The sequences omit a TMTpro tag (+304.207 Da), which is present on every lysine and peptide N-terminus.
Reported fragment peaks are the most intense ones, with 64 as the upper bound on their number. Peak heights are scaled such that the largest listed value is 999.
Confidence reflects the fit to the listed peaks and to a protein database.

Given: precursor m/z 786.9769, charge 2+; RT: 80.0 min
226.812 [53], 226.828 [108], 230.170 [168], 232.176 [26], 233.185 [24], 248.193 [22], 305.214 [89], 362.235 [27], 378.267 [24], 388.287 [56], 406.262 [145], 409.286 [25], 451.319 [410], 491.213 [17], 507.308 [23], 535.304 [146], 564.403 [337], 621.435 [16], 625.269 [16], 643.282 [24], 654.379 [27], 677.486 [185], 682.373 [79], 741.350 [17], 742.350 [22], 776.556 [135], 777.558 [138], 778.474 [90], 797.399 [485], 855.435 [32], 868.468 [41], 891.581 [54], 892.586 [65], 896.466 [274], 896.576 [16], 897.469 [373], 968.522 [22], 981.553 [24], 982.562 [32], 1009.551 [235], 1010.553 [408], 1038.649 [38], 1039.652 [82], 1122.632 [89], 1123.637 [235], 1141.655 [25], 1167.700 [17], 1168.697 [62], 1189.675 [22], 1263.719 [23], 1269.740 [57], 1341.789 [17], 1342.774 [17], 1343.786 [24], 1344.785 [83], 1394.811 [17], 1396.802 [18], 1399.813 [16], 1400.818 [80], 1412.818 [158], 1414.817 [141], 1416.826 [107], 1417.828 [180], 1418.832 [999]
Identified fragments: 451.319 y1 +K; 564.403 y2 +L; 677.486 y3 +I; 776.556 y4 +V; 891.581 y5 +D; 1038.649 y6 +F; 1167.700 y7 +E; 406.262 b1 +T; 535.304 b2 +E; 682.373 b3 +F; 797.399 b4 +D; 896.466 b5 +V; 1009.551 b6 +I; 1122.632 b7 +L; 378.267 a1; 507.308 a2; 654.379 a3; 868.468 a5; 981.553 a6; 491.213 internal EFDV; 305.214 whole tag
Peptide call: TEFDVILK
Match confidence: very strong
Molecular formula: C61[13C]14H123N11[15N]4O20
Monoisotopic mass: 1571.9420 Da
Error: -1.7 ppm
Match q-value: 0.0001
Measured neutral mass: 1571.939 Da

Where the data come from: The peptides result from digestion with trypsin. The spectra were recorded on Orbitrap Fusion Lumos.